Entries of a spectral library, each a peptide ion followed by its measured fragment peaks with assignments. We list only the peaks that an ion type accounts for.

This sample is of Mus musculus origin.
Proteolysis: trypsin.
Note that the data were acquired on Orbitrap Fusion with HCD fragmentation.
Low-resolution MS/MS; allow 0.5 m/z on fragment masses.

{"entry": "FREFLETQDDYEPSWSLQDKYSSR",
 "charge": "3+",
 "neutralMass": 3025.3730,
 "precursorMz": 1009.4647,
 "msms": [[136.07,15.2,"imm(Y)"],[159.13,12.8,"imm(W)"],[175.07,12.7,"y1+"],[512.35,9.9,"y4+"],[526.34,10.4,"b8++"],[542.44,22.9,"y9++"],[635.39,14.1,"y10++"],[640.25,16.1,"y5+"],[693.35,11.5,"b5+"],[727.56,100.0,"y12++"],[755.46,13.6,"y6+"],[791.89,14.9,"y13++"],[822.50,12.9,"b6+"],[873.60,25.7,"y14++"],[930.97,23.5,"y15++"],[1083.53,29.4,"y9+"],[1281.52,26.6,"b10+"],[1282.53,14.6,"b10+ iso1"],[1453.64,23.9,"y12+"],[1454.64,18.6,"y12+ iso1"],[1573.63,20.9,"b12+"],[1574.68,20.7,"b12+ iso1"]]}
How sure: 0.99

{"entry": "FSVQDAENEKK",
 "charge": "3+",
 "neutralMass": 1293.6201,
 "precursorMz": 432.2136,
 "msms": [[120.18,100.0,"imm(F)"],[129.11,65.1,"y1-H2O+"],[207.08,83.3,"a2+"],[235.06,27.6,"b2+"],[240.21,16.4,"y6+++"],[275.14,29.3,"y2+"],[386.24,12.3,"y3-H2O+"],[404.33,14.7,"y3+"],[408.33,22.4,"y7-H2O++"],[481.23,22.9,"y8++"],[501.26,11.0,"y4-NH3+"],[518.33,24.4,"y4+"],[519.35,8.1,"y4+ iso1"],[530.88,11.8,"y9++"],[559.28,10.4,"b5-H2O+"],[629.40,8.2,"y5-H2O+"],[647.35,18.1,"y5+"],[701.31,3.5,"y6-NH3+"],[718.34,28.0,"y6+"],[719.34,8.1,"y6+ iso1"],[815.39,6.4,"y7-H2O+"],[816.40,14.1,"y7-NH3+"],[817.22,2.2,"y7-NH3+ iso1"],[833.36,50.7,"y7+"],[834.38,22.2,"y7+ iso1"],[944.46,28.2,"y8-NH3+"],[945.50,12.3,"y8-NH3+ iso1"],[961.46,38.5,"y8+"],[962.49,6.8,"y8+ iso1"]]}
How sure: 0.99

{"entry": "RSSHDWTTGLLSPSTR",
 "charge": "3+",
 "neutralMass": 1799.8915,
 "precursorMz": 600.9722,
 "msms": [[129.22,74.7,"a1+"],[159.11,44.7,"imm(W)"],[292.26,35.7,"b5++"],[385.49,63.0,"b6++"],[435.77,31.1,"b7++"],[460.36,51.1,"y4+"],[468.31,40.5,"b4+"],[477.44,29.5,"b8-H2O++"],[486.35,27.9,"b8++"],[547.39,90.7,"y5+"],[571.53,65.3,"b10++"],[583.28,58.9,"b5+"],[594.97,100.0,"p-H2O+++"],[660.37,98.0,"y6+"],[752.35,31.7,"b6-NH3+"],[830.46,67.7,"y8+"],[831.50,30.4,"y8+ iso1"],[853.42,26.8,"b7-NH3+"],[931.46,49.4,"y9+"],[932.49,27.0,"y9+ iso1"],[1028.48,19.2,"b9+"],[1032.52,24.2,"y10+"],[1033.55,13.5,"y10+ iso1"],[1141.50,10.1,"b10+"],[1142.57,6.4,"b10+ iso1"],[1218.66,5.9,"y11+"]]}
How sure: 0.99

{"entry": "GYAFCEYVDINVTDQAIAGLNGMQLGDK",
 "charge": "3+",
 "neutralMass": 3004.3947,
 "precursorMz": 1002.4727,
 "msms": [[129.20,13.3,"y1-H2O+"],[136.12,27.1,"imm(Y)"],[221.10,14.1,"b2+"],[292.14,19.1,"b3+"],[319.23,22.5,"y3+"],[432.36,18.0,"y4+"],[542.23,13.3,"b5+"],[543.27,16.4,"y5-NH3+"],[560.36,14.7,"y5+"],[671.38,18.9,"b6+"],[748.40,29.2,"y7+"],[749.42,12.1,"y7+ iso1"],[834.28,25.0,"b7+"],[862.37,50.3,"y8+"],[863.52,23.4,"y8+ iso1"],[895.58,20.3,"b16++"],[933.39,26.2,"b8+"],[1032.56,100.0,"y10+"],[1033.52,55.7,"y10+ iso1"],[1103.55,95.7,"y11+"],[1104.54,53.9,"y11+ iso1"],[1216.59,24.4,"y12+"],[1374.62,12.6,"b12+"]]}
How sure: 0.99

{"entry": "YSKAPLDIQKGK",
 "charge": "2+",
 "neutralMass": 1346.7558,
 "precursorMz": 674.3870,
 "msms": [[129.13,52.6,"y1-H2O+"],[147.14,6.7,"y1+"],[204.18,11.5,"y2+"],[223.14,6.3,"a2+"],[251.05,6.1,"b2+"],[315.20,3.9,"y3-NH3+"],[332.27,11.4,"y3+"],[361.20,3.8,"b3-H2O+"],[379.20,21.9,"b3+"],[380.33,4.1,"b3+ iso1"],[422.23,4.5,"a4+"],[432.27,35.1,"b4-H2O+"],[450.23,71.5,"b4+"],[451.29,10.4,"b4+ iso1"],[460.34,9.1,"y4+"],[549.55,38.0,"y10++"],[573.40,14.2,"y5+"],[592.96,25.7,"y11++"],[665.62,43.7,"p-H2O++"],[775.53,7.6,"b7+"],[801.57,6.5,"y7+"],[898.51,100.0,"y8+"],[899.48,54.5,"y8+ iso1"],[951.66,2.6,"y9-H2O+"],[952.64,3.2,"y9-NH3+"],[969.54,44.2,"y9+"],[970.49,22.1,"y9+ iso1"],[1016.49,4.6,"b9+"],[1097.67,7.4,"y10+"],[1098.65,4.0,"y10+ iso1"],[1144.61,4.9,"b10+"],[1145.73,4.3,"b10+ iso1"]]}
How sure: 0.99